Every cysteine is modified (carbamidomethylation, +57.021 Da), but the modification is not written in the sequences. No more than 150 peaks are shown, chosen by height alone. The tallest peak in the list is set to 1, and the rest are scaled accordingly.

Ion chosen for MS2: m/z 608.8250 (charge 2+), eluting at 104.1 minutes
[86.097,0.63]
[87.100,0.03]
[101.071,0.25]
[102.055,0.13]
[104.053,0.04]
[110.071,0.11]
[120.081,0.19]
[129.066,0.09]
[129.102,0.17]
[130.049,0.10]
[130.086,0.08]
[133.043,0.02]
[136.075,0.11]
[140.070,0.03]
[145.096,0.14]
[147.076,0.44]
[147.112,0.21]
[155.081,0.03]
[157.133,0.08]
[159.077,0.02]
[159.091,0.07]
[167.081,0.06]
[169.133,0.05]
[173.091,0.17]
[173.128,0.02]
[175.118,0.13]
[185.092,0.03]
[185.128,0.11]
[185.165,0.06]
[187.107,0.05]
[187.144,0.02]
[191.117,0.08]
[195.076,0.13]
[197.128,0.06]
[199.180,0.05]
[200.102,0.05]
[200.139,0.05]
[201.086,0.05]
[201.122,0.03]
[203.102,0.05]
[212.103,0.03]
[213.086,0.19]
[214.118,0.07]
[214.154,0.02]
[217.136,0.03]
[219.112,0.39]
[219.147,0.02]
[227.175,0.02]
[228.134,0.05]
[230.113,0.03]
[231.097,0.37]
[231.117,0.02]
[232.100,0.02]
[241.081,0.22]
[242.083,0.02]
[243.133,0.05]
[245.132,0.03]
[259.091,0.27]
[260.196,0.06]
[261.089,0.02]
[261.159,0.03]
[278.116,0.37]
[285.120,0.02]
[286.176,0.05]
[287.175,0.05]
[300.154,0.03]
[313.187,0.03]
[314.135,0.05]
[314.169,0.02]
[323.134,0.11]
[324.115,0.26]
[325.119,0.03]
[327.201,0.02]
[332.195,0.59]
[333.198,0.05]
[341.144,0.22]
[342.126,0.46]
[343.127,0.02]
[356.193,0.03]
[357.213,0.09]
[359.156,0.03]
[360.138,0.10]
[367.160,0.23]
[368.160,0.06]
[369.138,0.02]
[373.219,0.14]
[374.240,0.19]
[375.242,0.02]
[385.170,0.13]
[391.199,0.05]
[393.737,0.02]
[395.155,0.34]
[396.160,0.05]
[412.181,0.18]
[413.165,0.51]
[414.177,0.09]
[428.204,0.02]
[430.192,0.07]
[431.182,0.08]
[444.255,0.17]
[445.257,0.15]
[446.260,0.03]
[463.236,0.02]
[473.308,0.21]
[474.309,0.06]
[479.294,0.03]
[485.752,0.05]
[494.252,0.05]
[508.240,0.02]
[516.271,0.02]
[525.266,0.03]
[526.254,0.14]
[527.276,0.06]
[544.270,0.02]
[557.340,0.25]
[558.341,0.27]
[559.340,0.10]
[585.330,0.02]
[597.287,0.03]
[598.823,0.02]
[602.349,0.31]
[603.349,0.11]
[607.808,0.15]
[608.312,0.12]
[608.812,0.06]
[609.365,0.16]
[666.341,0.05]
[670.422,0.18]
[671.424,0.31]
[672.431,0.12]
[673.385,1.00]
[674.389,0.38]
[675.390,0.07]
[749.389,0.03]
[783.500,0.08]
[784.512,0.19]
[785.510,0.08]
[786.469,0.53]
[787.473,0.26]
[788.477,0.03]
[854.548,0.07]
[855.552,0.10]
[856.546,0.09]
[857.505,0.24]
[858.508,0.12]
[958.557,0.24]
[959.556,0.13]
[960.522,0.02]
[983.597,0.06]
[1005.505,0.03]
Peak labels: 147.112 y1 +K | 260.196 y2 +L | 374.240 y3 +N | 473.308 y4 +V | 602.349 y5 +E | 673.385 y6 +A | 786.469 y7 +L | 393.737 y7(2+) | 857.505 y8 +A | 958.557 y9 +T | 259.091 b2 +EE | 360.138 b3 +T | 431.182 b4 +A | 129.102 y1-H2O | 130.086 y1-NH3 | 357.213 y3-NH3 | 585.330 y5-NH3 | 241.081 b2-H2O | 342.126 b3-H2O | 413.165 b4-H2O | 526.254 b5-H2O | 597.287 b6-H2O | 102.055 a1 | 231.097 a2 | 145.096 int TA-CO | 155.081 int TA-H2O | 157.133 int AL-CO | 173.091 int TA | 185.128 int AL | 200.139 int NL-CO | 201.086 int AE | 214.118 int VN | 228.134 int NL | 286.176 int TAL | 300.154 int AEV | 314.169 int LAE | 327.201 int VNL | 86.097 immonium L/I | 87.100 immonium L/I M+1 | 232.100 a2 M+1 | 242.083 b2-H2O M+1 | 343.127 b3-H2O M+1 | 375.242 y3 M+1 | 474.309 y4 M+1 | 603.349 y5 M+1 | 674.389 y6 M+1 | 675.390 y6 M+2 | 787.473 y7 M+1 | 788.477 y7 M+2 | 858.508 y8 M+1 | 959.556 y9 M+1
Best hit: EETALAEVNLK (very strong)
Mods: none
Calculated monoisotopic mass: 1215.6347 Da
Explained intensity: 47%
Bonds covered: 9 of 10
Neutral mass: 1215.635 Da
Order not fixed by the main ion series: none

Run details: The sample is from Homo sapiens. Sample conditions: strain: K562; treatment: none (nuclear proteome); extract: nuclear extract, FASP digest; method: label-free, UPS2 spike-in. Tandem mass spectra were obtained by HCD.